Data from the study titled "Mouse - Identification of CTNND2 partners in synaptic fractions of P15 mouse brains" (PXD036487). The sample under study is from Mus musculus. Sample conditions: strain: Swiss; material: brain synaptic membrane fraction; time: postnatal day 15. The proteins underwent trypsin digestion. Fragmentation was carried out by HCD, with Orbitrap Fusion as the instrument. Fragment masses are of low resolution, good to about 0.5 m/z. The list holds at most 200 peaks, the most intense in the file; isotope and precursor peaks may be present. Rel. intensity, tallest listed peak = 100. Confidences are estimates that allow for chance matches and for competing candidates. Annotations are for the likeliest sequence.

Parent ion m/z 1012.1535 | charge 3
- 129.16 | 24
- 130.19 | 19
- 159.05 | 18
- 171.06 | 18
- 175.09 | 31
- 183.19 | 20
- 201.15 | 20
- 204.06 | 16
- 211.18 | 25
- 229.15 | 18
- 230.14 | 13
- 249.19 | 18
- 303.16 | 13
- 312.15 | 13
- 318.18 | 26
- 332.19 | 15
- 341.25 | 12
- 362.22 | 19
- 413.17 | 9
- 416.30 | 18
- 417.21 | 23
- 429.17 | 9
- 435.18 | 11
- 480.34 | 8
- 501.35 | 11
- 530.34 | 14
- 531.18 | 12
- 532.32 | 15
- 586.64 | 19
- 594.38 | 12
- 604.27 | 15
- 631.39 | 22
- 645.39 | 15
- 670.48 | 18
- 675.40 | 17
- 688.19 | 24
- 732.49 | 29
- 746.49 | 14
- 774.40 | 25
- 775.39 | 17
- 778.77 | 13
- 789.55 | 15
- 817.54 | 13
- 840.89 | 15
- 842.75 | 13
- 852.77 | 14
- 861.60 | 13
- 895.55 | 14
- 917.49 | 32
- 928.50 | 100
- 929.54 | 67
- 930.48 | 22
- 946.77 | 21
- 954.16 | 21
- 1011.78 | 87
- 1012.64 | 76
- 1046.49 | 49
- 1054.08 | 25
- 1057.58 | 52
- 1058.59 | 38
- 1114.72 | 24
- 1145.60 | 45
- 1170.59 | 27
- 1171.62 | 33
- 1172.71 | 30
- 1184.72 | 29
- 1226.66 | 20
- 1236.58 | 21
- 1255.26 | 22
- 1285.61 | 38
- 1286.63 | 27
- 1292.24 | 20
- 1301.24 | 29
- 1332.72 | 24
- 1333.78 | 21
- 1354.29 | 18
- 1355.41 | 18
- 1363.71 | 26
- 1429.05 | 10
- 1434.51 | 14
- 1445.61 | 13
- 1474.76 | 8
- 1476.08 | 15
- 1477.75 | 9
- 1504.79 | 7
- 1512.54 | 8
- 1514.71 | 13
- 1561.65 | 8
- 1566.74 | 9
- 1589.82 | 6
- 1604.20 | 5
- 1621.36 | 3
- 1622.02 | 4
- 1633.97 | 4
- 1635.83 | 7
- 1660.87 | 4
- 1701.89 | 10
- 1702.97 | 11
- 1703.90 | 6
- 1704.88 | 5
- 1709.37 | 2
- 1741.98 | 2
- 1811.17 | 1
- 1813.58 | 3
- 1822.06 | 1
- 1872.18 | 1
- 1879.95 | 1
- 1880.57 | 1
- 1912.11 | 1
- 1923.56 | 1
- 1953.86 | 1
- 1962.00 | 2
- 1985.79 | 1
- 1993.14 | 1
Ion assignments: y1+ +R 175.09; y2+ +Q 303.16; y3+ +L 416.30; y4+ +N 530.34; y5+ +T 631.39; y6+ +T 732.49; y8+ +GQ 917.49; y9+ +E 1046.49; y10+ +V 1145.60; y13+ +ATQ 1445.61; b2+ +EA 201.15; b3+ +M 332.19; b4+ +C 435.18; b5+ +P 532.32; b7+ +GV 688.19; b16+ 1589.82; b17+ +A 1660.87
Match: EAMCPGVSGEDSSLLLATQVEGQTTNLQR - secure, 99%
Chemical formula: C124H208N36O48S2 | Calculated mass: 3033.4383 Da | Intensity explained: 17% | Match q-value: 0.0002 | Taxon: Mus musculus | Observed mass: 3033.439 Da | Order not shown by the fragments: E1-A2, G6-V7, S8-L16, T18-Q19, G22-Q23